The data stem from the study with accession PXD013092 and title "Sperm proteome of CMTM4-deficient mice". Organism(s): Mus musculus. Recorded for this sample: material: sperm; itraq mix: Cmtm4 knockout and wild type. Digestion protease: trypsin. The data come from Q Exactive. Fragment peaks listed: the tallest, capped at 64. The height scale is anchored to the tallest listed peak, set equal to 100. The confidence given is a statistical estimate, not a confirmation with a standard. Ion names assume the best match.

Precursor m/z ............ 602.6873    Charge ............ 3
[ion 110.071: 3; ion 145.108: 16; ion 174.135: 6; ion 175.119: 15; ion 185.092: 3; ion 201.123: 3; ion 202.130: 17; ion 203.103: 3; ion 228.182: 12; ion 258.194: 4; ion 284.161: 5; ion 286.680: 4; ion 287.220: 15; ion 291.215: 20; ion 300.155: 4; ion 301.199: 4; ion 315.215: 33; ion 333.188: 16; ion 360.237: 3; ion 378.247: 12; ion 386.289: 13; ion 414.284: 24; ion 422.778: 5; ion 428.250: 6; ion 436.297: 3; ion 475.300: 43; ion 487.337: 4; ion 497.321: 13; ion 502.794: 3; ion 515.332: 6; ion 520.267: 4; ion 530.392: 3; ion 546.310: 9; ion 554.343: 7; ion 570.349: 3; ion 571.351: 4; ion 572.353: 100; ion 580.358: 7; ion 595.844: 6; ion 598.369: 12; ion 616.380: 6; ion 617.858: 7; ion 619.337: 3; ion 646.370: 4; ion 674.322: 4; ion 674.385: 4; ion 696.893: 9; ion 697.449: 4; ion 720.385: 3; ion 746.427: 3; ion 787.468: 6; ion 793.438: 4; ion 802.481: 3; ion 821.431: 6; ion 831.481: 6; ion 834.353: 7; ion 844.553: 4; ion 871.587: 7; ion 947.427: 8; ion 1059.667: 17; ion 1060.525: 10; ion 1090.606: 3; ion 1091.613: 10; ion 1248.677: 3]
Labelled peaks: 572.353 is y4+; 475.300 is y3+; 315.215 is b2+; 414.284 is b3+; 291.215 is y1+; 202.130 is b1+; 145.108 is intact tag; 287.220 is a2+; 386.289 is a3+; 497.321 is b4-H2O+; 598.369 is b5-H2O+; 378.247 is y2+; 1091.613 is y7+; 696.893 is y10++; 546.310 is y7++; 554.343 is y4-H2O+; 617.858 is b9++; 616.380 is b5+; 515.332 is b4+; 174.135 is a1+; 595.844 is y8++; 422.778 is y5++; 487.337 is a4+; 844.553 is y5+; 646.370 is y9++; 520.267 is SC(cam)K(itraq4) internal; 286.680 is y4++; 746.427 is y11++; 802.481 is b7+; 502.794 is y6++; 360.237 is y2-H2O+; 185.092 is PS internal; 203.103 is TT internal; 619.337 is VSC(cam)K(itraq4) internal; 201.123 is VT internal
Proposed peptide: (itraq4)-GLVTTVSC(cam)K(itraq4)PPSK(itraq4), secure, 99%
Theoretical neutral mass: 1805.0446 Da
Mass error: -2.5 ppm
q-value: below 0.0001
Protein: Stabilizer of axonemal microtubules 1 (Saxo1, B1AXP3)
Residues: 183-195
Species: Mus musculus
Measured neutral mass: 1805.040 Da